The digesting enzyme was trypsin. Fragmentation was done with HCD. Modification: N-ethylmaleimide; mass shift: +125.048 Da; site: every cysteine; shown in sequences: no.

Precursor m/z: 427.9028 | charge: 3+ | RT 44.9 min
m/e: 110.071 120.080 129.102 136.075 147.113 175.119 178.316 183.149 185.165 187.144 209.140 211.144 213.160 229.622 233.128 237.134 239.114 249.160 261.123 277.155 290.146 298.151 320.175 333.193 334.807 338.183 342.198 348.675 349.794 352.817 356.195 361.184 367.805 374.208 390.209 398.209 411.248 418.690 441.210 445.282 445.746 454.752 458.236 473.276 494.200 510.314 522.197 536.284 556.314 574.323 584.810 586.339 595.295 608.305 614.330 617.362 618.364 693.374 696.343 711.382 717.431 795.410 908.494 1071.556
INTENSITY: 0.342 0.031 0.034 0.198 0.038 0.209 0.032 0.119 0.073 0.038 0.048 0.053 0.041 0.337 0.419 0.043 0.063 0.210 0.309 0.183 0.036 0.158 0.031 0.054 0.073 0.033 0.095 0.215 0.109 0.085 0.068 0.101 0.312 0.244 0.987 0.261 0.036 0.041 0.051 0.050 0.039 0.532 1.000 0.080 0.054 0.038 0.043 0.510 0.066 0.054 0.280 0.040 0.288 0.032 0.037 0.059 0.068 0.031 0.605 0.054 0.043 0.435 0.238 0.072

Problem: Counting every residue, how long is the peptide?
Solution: Residues: 11.

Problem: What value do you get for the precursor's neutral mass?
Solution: 1280.687 Da = 3 × (m/z − 1.00728).

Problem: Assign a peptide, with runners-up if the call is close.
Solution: LPYLVTHPADR
P(correct): 0.99

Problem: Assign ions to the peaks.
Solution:
m/z 175.119: y1
m/z 290.146: y2
m/z 361.184: y3
m/z 458.236: y4
m/z 229.622: y4^2
m/z 595.295: y5
m/z 298.151: y5^2
m/z 696.343: y6
m/z 348.675: y6^2
m/z 795.410: y7
m/z 398.209: y7^2
m/z 908.494: y8
m/z 454.752: y8^2
m/z 1071.556: y9
m/z 536.284: y9^2
m/z 584.810: y10^2
m/z 390.209: y10^3
m/z 211.144: b2
m/z 374.208: b3
m/z 441.210: y4-NH3
m/z 445.746: y8-H2O^2
m/z 356.195: b3-H2O
m/z 183.149: a2
m/z 185.165: internal LV-CO
m/z 213.160: internal LV
m/z 233.128: internal PY-CO
m/z 239.114: internal TH
m/z 249.160: internal YL-CO
m/z 261.123: internal PY
m/z 277.155: internal YL
m/z 320.175: internal VTH-H2O
m/z 338.183: internal VTH
m/z 473.276: internal PYLV
m/z 574.323: internal PYLVT
m/z 711.382: internal PYLVTH
m/z 110.071: immonium H
m/z 136.075: immonium Y